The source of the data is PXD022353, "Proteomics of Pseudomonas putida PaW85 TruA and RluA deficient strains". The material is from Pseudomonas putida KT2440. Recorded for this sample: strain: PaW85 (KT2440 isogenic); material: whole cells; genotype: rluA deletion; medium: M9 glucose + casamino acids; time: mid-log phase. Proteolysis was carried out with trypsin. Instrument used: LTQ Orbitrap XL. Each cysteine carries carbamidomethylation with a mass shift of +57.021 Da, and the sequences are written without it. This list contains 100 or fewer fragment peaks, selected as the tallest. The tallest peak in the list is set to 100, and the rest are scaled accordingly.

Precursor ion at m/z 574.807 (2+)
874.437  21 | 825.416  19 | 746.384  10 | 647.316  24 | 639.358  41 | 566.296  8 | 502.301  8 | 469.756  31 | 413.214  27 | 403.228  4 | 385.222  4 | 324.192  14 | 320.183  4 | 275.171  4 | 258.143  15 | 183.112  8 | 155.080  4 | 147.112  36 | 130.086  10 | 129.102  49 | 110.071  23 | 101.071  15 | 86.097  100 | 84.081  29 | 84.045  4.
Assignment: (-17.03)-QVLGEHVQQK
Chance of being right: 99%
Other possibilities: none found
Molecular formula: C50H81N15O16
Calculated monoisotopic mass: 1147.5986 Da
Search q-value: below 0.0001
Protein: Alanine--tRNA ligase (alaS, Q88EI8)
Residues: 574-583
Protein's organism: Pseudomonas putida
Annotation: 84.045 is a1 | 84.081 is Imm-K-NH3 | 86.097 is Imm-L/I | 101.071 is Imm-Q | 110.071 is Imm-H | 129.102 is y1-H2O | 130.086 is y1-NH3 | 147.112 is y1 | 183.112 is a2 | 258.143 is y2-NH3 | 275.171 is y2 | 320.183 is y5++ | 324.192 is b3 | 385.222 is y3-H2O | 403.228 is y3 | 413.214 is y7++ | 469.756 is y8++ | 502.301 is y4 | 566.296 is precursor-NH3++ | 639.358 is y5 | 647.316 is b6 | 746.384 is b7 | 825.416 is y7 | 874.437 is b8